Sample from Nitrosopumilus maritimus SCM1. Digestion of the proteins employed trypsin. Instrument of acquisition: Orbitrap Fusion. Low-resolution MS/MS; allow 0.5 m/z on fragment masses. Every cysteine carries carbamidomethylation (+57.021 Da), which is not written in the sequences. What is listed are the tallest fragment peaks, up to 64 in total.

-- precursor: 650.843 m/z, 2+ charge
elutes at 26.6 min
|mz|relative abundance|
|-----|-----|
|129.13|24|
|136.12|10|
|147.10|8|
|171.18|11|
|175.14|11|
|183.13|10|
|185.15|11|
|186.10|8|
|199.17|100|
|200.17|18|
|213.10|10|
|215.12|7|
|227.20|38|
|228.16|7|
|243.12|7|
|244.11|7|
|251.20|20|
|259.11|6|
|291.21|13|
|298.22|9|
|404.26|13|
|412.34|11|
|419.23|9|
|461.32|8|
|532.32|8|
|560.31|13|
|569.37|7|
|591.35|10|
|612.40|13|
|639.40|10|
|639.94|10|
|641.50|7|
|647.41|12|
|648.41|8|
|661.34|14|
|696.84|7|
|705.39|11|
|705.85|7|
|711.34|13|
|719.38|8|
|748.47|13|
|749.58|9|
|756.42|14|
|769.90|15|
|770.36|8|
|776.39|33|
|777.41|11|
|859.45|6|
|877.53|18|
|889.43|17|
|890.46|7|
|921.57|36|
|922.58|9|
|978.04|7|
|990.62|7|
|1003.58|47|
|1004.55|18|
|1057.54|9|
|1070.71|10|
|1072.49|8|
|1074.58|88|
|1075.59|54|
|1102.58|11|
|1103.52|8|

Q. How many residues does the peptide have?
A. The peptide is 11 residues long.

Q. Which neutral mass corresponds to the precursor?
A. 1299.671 Da. Working: subtract the proton mass 1.00728 from the m/z, then multiply by 2.

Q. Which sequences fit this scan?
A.
1. IIANLDEIEDR (99%)

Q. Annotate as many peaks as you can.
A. 199.17 -> a2, 1074.58 -> y9, 1075.59 -> y9 isotope, 1003.58 -> y8, 227.20 -> b2, 776.39 -> y6, 1004.55 -> y8 isotope, 889.43 -> y7, 661.34 -> y5, 612.40 -> a6, 777.41 -> y6 isotope, 412.34 -> b4, 175.14 -> y1, 1057.54 -> y9-NH3, 419.23 -> y3, 298.22 -> b3, 532.32 -> y4, 890.46 -> y7 isotope